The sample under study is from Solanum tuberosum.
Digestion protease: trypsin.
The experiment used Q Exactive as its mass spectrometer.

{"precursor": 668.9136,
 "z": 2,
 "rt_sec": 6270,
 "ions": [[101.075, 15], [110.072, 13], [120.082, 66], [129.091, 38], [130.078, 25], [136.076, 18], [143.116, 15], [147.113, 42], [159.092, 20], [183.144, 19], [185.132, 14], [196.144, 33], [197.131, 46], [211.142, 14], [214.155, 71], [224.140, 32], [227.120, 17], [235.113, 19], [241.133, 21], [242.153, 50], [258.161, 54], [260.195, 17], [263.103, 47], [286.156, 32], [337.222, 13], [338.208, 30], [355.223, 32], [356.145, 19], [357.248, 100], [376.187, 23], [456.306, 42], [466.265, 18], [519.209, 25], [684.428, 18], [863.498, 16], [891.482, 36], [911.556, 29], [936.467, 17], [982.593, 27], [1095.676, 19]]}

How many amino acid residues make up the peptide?
Peptide length = 13 residues.

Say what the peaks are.
147.113 y1, 260.195 y2, 357.248 y3, 684.428 y6, 911.556 y9, 982.593 y10, 1095.676 y11, 242.153 b2, 224.140 b2-H2O, 337.222 b3-H2O, 338.208 b3-NH3, 466.265 b5-NH3, 863.498 b9-H2O, 214.155 a2, 197.131 int VP, 211.142 int PL

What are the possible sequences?
QLLAGAVLDVPLK (confidence 99%)

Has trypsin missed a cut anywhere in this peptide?
Missed sites: 0.

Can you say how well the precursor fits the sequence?
Calculation gives m/z 668.9136, hence an error of 0.0 ppm.

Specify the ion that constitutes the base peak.
At m/z 357.248: y3, corresponding to the last 3 residues (PLK), charge 1+.